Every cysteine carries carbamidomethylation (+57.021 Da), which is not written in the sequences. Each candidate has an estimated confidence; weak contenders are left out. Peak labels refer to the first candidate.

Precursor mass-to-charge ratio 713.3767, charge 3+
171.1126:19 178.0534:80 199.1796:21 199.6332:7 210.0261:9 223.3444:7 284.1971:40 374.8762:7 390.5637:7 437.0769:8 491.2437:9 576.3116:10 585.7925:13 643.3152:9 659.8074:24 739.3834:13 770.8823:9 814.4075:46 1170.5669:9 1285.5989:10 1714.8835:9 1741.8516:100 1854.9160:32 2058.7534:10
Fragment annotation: 491.2437 (y5), 1170.5669 (y11), 585.7925 (y11++), 1285.5989 (y12), 643.3152 (y12++), 770.8823 (y15++), 814.4075 (y16++), 1741.8516 (y17), 1854.9160 (y18), 171.1126 (b2), 284.1971 (b3), 739.3834 (y7-NH3)
Potential peptides:
1. GLLINSAIADTQANKHSEGAK (highly likely)
Formula: C90H152N28O32; Calculated monoisotopic mass: 2137.1127 Da; Precursor error: -2.1 ppm; Matched intensity: 61%; From protein: Tetratricopeptide repeat-containing protein (SAMN05444388_105333, A0A1M5PDG3); Location: 119-139; Taxon: Flavobacterium johnsoniae; Precursor neutral mass: 2137.108 Da; Residues whose order the peaks leave open: G1-L2, A7-A9, T11-H16, S17-K21

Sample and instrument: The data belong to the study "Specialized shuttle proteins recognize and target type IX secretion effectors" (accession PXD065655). The sample was prepared from Flavobacterium johnsoniae. The sample: strain: CJ1827 (streptomycin-resistant derivative of ATCC 17061); material: cell lysate; medium: Casitone Yeast Extract (CYE); extract: anti-GFP co-immunoprecipitation after DSSO cross-linking. Digestion was done with trypsin. Instrument used: Q Exactive Plus. Peaks come from MaxQuant's processed lists, in which most multiply charged fragments are given as 1+.